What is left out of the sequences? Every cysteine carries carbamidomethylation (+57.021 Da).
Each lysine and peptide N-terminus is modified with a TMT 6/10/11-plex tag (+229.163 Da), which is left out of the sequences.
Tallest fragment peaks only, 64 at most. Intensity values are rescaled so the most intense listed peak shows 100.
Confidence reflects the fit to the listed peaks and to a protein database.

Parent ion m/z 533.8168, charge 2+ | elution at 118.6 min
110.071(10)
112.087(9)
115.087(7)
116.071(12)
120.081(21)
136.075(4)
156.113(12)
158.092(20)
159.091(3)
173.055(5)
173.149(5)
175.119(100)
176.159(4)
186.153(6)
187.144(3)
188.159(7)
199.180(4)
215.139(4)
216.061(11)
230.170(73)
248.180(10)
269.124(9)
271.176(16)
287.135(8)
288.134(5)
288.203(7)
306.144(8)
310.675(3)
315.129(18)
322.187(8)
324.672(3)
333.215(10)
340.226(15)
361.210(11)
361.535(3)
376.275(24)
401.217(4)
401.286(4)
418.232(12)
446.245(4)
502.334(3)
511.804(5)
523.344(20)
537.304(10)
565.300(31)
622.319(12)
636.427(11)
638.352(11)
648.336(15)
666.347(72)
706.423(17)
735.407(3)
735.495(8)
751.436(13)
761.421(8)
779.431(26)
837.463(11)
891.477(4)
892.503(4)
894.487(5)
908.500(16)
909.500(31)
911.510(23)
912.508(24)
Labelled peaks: y1 at 175.119, y2 at 288.203, y3 at 401.286, y4 at 502.334, y6 at 706.423, b1 at 361.210, b2 at 418.232, b3 at 565.300, b4 at 666.347, b5 at 779.431, y1-17 at 158.092, y2-17 at 271.176, b4-18 at 648.336, b5-18 at 761.421, a1 at 333.215, a3 at 537.304, a4 at 638.352, a5 at 751.436, internal TI-28 at 187.144, internal TI at 215.139, internal GFT-18 at 288.134, internal GFT at 306.144, imm(R-17) at 112.087, imm(F) at 120.081, tag ion at 230.170
Putative IDs:
* MGFTILR (confident, 99%)
Modified residues: only the fixed ones
Elemental formula: C46[13C]4H84N11[15N]O11S
Bonds covered: 6 of 6
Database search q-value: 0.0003
Protein: Rho GTPase-activating protein 10 (Arhgap10, Q6Y5D8)
Protein positions: 394-400
Protein's organism: Mus musculus
Neutral mass: 1065.619 Da
Residues the ladder does not order: none

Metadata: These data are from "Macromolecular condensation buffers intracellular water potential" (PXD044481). Sample origin: Mus musculus. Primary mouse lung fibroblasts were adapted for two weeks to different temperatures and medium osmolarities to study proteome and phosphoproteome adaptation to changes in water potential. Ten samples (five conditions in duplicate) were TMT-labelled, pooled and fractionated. The sample: material: primary lung fibroblasts; tmt channels: control, hypoosmotic, hyperosmotic, low temperature, high temperature (duplicates) mixed in one run. Digestion of the proteins employed trypsin. Setup: Q Exactive, HCD.